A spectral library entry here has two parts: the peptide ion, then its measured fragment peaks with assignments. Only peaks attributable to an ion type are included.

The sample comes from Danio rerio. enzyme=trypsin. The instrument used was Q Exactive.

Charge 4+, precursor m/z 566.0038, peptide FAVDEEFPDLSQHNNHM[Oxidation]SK
191.1174	70	a2
219.1124	100	b2
234.1445	40	y2
317.1824	34	y3-CH4SO
381.1801	42	y3
433.2065	36	b4
518.2392	26	y4
680.3224	32	y12-CH4SO^2
691.2931	25	b6
712.3182	37	y12^2
746.3196	34	y6
819.3827	28	y7-CH4SO
883.3825	41	y7
Probability correct: 98%

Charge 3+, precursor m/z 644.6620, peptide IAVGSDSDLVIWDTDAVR
157.1330	20	a2
159.0912	100	Imm-W
175.1183	36	y1
185.1280	29	b2
201.1225	24	int. DL-CO
229.1169	16	int. DL
272.1754	22	int. IW-CO
300.1699	51	int. IW
345.2227	44	y3
460.2497	15	y4
561.2975	59	y5
676.3241	79	y6
727.3243	12	b8-H2O
745.3314	41	b8
840.4062	10	b9-H2O
844.3984	13	y7-H2O
858.4152	19	b9
862.4014	96	y7
975.4869	52	y8
Probability correct: 99%

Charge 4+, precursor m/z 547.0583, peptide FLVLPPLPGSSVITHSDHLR
175.1185	45	y1
233.1641	85	a2
242.1115	26	int. PGS
261.1593	90	b2
308.1968	53	int. LPP
329.1430	27	int. PGSS
360.2269	92	b3
425.2599	93	y3
428.2120	27	int. PGSSV
445.3154	19	a4
473.3122	77	b4
540.2900	31	y4
541.2932	33	int. PGSSVI
570.3633	63	b5
627.3195	83	y5
667.4132	31	b6
764.3768	69	y6
865.4266	100	y7
978.5002	55	y8
Probability correct: 99%

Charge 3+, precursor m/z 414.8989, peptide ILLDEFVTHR
86.0968	100	Imm-L/I
88.0396	3	Imm-D
102.0551	3	Imm-E
110.0713	7	Imm-H
120.0807	49	Imm-F
158.0921	2	y1-NH3
173.1280	4	int. VT-CO
175.1186	9	y1
183.1128	4	int. VT-H2O
199.1799	14	a2
201.1230	7	int. VT
227.1747	4	b2
245.0759	3	int. DE
413.2240	5	y3
512.2928	4	y4
659.3628	3	y5
788.3990	2	y6
903.4286	5	y7
Probability correct: 99%